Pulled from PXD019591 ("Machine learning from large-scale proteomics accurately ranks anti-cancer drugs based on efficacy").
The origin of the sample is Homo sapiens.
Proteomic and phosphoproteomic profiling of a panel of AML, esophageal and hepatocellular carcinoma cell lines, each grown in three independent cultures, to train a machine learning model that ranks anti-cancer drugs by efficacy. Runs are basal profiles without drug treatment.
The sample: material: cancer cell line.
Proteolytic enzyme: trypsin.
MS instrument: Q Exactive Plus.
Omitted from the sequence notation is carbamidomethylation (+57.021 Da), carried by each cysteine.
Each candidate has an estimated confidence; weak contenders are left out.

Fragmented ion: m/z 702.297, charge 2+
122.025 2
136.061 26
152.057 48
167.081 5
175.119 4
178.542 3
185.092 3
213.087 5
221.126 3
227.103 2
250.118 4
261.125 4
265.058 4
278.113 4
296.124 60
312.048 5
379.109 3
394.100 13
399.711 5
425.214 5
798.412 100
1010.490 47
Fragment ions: y6 798.412 | b3-H3PO4 296.124 | y8 1010.490 | b3 394.100 | y6++ 399.711 | y3 425.214 | b2-H3PO4 167.081 | int PD 213.087 | y1 175.119 | b2 265.058 | int PD-CO 185.092 | int PE 227.103
Sequence: S[Phospho]PEPDPYLSYR (99%)
Chemical formula: C60H87N14O23P; Calculated monoisotopic mass: 1402.5806 Da; Matched intensity: 71%; Backbone bonds with an ion: 5 of 10; Taxon: Homo sapiens; Observed mass: 1402.579 Da; Order not shown by the fragments: S1-P2, P4-D5, P6-L8, S9-Y10